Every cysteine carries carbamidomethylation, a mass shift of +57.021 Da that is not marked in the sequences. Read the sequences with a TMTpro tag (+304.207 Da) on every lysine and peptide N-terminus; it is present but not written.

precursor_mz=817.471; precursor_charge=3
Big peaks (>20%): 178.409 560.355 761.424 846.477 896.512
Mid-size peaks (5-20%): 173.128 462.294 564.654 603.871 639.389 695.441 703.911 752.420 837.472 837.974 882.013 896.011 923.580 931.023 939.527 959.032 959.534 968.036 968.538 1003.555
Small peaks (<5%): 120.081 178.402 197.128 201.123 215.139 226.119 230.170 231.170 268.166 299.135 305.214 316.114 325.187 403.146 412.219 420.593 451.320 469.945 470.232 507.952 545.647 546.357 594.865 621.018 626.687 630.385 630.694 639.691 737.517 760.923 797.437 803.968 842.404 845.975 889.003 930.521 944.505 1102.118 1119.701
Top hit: KGEPVSAEDLGVSGALTVL (0.99)
Molecular formula: C96[13C]14H186N22[15N]4O35; Share of listed intensity explained: 77%; Bonds covered: 13 of 18; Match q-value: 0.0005; Order not fixed by the main ion series: G2-E3, P4-V5, L10-G11, L16-T17, V18-L19
Fragment annotation:
mz,ion
846.48,b11(2+)
761.42,b9(2+)
560.36,b5(2+)
896.51,b12(2+)+i
896.01,b12(2+)
639.39,b7(2+)
703.91,b8(2+)
462.29,b3(2+)
603.87,b6(2+)
173.13,internal TV-CO
968.54,b14(2+)+i
939.53,b13(2+)
959.53,b14-H2O(2+)+i
837.97,b11-H2O(2+)+i
1003.56,b15(2+)
959.03,b14-H2O(2+)
931.02,b13-H2O(2+)+i
923.58,b3
837.47,b11-H2O(2+)
968.04,b14(2+)
752.42,b9-H2O(2+)
403.15,internal SAED
930.52,b13-H2O(2+)
201.12,internal TV
594.87,b6-H2O(2+)
197.13,internal PV
231.17,y2
1102.12,b17-NH3(2+)
215.14,internal LT
305.21,tag ion
630.39,b7-H2O(2+)
737.52,b1
316.11,internal AED
1119.70,b5

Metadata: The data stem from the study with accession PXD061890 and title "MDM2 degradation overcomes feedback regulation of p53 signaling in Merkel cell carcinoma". Sample origin: Homo sapiens. Peptides were generated by digestion with trypsin. Fragmentation was carried out by HCD, with Orbitrap Fusion Lumos as the instrument.